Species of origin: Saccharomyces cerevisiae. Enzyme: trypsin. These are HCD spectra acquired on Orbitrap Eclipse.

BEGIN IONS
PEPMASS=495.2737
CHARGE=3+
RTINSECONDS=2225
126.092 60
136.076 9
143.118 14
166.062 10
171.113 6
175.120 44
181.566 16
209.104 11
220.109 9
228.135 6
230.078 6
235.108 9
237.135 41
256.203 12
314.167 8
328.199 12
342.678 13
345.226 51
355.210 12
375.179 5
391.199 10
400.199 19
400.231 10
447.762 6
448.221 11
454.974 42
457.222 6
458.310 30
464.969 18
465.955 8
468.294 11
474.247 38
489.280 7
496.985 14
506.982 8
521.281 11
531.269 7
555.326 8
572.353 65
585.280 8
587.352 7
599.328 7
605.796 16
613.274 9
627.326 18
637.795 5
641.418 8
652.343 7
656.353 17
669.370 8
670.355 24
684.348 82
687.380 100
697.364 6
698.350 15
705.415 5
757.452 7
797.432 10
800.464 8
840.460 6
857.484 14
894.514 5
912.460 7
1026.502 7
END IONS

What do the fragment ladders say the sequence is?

The precursor ion at m/z 495.2737 carries charge 3+, so its neutral mass is 1482.799 Da.

Here is the y series, read from the C-terminus and starting from water plus a proton (19.018):
y1 175.120: +156.102 = R
y? 345.226: +170.106 = a gap (could be A + V, or G + L/I, in either order)
y? 458.310: +113.084 = L/I
y? 572.353: +114.043 = N
y? 687.380: +115.027 = D
y? 800.464: +113.084 = L/I
y? 857.484: +57.020 = G
Taking the last y ion from MH+ leaves 626.32 = residues left unassigned

b ions: N-terminus first, starting mass one proton (1.007):
b2 237.135: +236.128 = a gap (could be H + V, in either order)
b3 400.199: +163.064 = Y
b4 457.222: +57.023 = G
b? 627.326: +170.104 = a gap (could be A + V, or G + L/I, in either order)
b? 684.348: +57.022 = G
b? 797.432: +113.084 = L/I
b? 912.460: +115.028 = D
b? 1026.502: +114.042 = N
Difference between MH+ less water and the last b ion: 439.29 = residues left unassigned

The steps fix [gap 236.128]YG[gap 170.104]GLDNL[gap 170.106]R, where a mass stands for residues that they leave open. Any L could be I.

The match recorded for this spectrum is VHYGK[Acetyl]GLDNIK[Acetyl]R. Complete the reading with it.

236.128: VH, 236.127 by calculation
170.104: K[Acetyl], 170.106 by calculation
170.106: K[Acetyl], 170.106 by calculation
The whole peptide comes to 1482.794 Da, against 1482.799 measured.

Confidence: 0.90
Fragment annotation: 687.380 y5, 684.348 b6, 572.353 y4, 126.092 imm(K(ac)-NH3), 345.226 y2, 175.120 y1, 237.135 b2, 458.310 y3, 670.355 y5-NH3, 400.199 b3, 627.326 b5, 656.353 a6, 143.118 imm(K(ac)), 857.484 y7, 342.678 b6(2+), 328.199 y2-NH3, 448.221 b8-NH3(2+), 797.432 b7, 391.199 YGK[Acetyl] internal, 220.109 b4-H2O(2+), 136.076 imm(Y), 555.326 y4-NH3, 314.167 b5(2+), 669.370 y5-H2O, 800.464 y6, 599.328 a5, 1026.502 b9, 912.460 b8, 228.135 GK[Acetyl] internal, 840.460 y7-NH3, 457.222 b4, 230.078 DN internal, 171.113 GL internal